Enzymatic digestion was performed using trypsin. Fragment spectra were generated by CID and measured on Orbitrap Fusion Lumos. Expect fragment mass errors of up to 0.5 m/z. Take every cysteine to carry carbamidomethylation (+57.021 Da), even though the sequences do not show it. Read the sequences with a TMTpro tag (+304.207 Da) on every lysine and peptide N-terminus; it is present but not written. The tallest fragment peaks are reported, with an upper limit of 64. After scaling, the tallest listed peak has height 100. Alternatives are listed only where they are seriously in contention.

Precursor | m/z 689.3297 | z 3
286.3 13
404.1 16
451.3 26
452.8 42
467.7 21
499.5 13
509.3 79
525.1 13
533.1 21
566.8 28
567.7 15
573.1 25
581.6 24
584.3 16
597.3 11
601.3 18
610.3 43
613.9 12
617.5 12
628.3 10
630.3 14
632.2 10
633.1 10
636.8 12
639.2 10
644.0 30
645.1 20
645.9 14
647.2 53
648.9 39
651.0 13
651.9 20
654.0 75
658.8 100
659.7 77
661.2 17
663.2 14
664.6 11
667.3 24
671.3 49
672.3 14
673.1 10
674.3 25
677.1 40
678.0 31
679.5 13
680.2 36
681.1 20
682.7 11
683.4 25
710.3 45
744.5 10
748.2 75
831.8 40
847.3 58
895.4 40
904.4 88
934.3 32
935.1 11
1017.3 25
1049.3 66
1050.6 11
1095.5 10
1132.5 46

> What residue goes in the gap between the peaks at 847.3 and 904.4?
With a residue mass of 57.0, glycine (G) matches the gap of 57.1.

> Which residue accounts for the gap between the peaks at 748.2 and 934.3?
A gap of 186.1 fits tryptophan (W), residue mass 186.1.

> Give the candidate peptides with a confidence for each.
{"VNDDVGIDWTNENDR": 0.99}

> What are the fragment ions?
y3	404.1
y7²⁺	467.7
b7²⁺	509.3
y8²⁺	525.1
y4	533.1
b8²⁺	566.8
y9²⁺	581.6
y10²⁺	610.3
y5	647.2
prec-H2O³⁺	683.4
b10²⁺	710.3
y6	748.2
y14²⁺ or b12²⁺	831.8
b5	847.3
b6	904.4
y7	934.3
y7 13C	935.1
y8	1049.3
b8	1132.5

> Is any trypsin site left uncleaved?
Missed sites: 0.

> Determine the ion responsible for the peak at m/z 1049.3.
Ion y8 is the peak at m/z 1049.3: the last 8 residues (DWTNENDR), charge 1+.

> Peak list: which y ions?
y3, y4, y5, y6, y7, y8, y9 and y10.

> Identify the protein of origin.
cGMP-inhibited 3',5'-cyclic phosphodiesterase 3A (PDE3A, Q14432), residues 924 to 938.